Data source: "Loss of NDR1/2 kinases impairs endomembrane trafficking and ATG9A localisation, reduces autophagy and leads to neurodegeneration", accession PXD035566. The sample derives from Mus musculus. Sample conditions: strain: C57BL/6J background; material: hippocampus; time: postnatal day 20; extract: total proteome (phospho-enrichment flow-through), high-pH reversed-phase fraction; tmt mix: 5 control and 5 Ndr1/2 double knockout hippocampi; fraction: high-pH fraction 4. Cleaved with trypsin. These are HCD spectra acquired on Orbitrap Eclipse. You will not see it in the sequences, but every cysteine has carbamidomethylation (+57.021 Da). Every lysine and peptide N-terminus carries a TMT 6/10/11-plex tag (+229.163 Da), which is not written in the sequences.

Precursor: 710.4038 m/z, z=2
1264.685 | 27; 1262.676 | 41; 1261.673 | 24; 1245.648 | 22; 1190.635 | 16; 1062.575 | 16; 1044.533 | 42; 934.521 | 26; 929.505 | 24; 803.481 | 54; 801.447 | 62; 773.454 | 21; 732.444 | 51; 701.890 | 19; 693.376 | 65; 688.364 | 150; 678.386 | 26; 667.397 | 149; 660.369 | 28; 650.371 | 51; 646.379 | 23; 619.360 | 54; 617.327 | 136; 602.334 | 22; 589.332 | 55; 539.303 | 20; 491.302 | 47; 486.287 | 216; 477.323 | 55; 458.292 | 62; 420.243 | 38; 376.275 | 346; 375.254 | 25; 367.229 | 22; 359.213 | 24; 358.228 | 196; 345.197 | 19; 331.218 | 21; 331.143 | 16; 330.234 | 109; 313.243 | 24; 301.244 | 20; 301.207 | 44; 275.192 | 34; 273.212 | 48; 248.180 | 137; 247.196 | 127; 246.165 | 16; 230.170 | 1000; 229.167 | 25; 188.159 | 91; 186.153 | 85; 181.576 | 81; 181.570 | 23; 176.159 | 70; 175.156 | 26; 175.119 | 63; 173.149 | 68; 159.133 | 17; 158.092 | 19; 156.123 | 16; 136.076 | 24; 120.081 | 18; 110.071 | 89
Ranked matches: {"QQMALQDK": "99%"}
PTMs: only the fixed ones | Chemical formula: C55[13C]8H108N14[15N]2O18S | Error: -1.9 ppm | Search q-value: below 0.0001 | Measured neutral mass: 1418.793 Da
Annotation:
1264.685 | 27 [?]; 1262.676 | 41 [?]; 1261.673 | 24 [?]; 1245.648 | 22 [?]; 1190.635 | 16 [?]; 1062.575 | 16 [y7]; 1044.533 | 42 [b7]; 934.521 | 26 [y6]; 929.505 | 24 [b6]; 803.481 | 54 [y5]; 801.447 | 62 [b5]; 773.454 | 21 [a5]; 732.444 | 51 [y4]; 701.890 | 19 [prec-17^2]; 693.376 | 65 [?]; 688.364 | 150 [b4]; 678.386 | 26 [?]; 667.397 | 149 [?]; 660.369 | 28 [a4]; 650.371 | 51 [?]; 646.379 | 23 [?]; 619.360 | 54 [y3]; 617.327 | 136 [b3]; 602.334 | 22 [y3-17]; 589.332 | 55 [a3]; 539.303 | 20 [?]; 491.302 | 47 [y2]; 486.287 | 216 [b2]; 477.323 | 55 [?]; 458.292 | 62 [a2]; 420.243 | 38 [?]; 376.275 | 346 [y1]; 375.254 | 25 [?]; 367.229 | 22 [?]; 359.213 | 24 [?]; 358.228 | 196 [b1]; 345.197 | 19 [?]; 331.218 | 21 [?]; 331.143 | 16 [QMA internal]; 330.234 | 109 [a1]; 313.243 | 24 [?]; 301.244 | 20 [?]; 301.207 | 44 [?]; 275.192 | 34 [?]; 273.212 | 48 [?]; 248.180 | 137 [?]; 247.196 | 127 [?]; 246.165 | 16 [?]; 230.170 | 1000 [intact tag]; 229.167 | 25 [?]; 188.159 | 91 [?]; 186.153 | 85 [?]; 181.576 | 81 [?]; 181.570 | 23 [?]; 176.159 | 70 [?]; 175.156 | 26 [?]; 175.119 | 63 [?]; 173.149 | 68 [?]; 159.133 | 17 [?]; 158.092 | 19 [?]; 156.123 | 16 [?]; 136.076 | 24 [?]; 120.081 | 18 [?]; 110.071 | 89 [?]